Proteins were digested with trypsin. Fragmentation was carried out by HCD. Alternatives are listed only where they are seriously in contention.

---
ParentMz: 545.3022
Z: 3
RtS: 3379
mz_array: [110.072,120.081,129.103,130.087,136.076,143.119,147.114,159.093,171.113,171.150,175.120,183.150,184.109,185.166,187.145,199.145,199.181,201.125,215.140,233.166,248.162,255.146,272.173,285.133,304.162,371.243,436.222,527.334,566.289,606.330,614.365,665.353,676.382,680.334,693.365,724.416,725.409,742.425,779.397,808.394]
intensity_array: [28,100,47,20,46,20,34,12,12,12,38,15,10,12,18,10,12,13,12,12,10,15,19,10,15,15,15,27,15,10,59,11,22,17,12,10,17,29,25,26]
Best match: NPPIEEVIQSGVVPR
Est. probability: 99%
Monoisotopic mass: 1632.8835 Da; Mass error: +0.8 ppm; Share of listed intensity explained: 34%; Bond coverage: 8 of 14; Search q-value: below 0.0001; Observed mass: 1632.885 Da
Ions assigned:
175.120 → y1
184.109 → a2
255.146 → y2-NH3
272.173 → y2
371.243 → y3
527.334 → y5
566.289 → internal-PPIEE
614.365 → y6
665.353 → internal-PPIEEV
680.334 → b6
724.416 → y7-H2O
742.425 → y7
779.397 → b7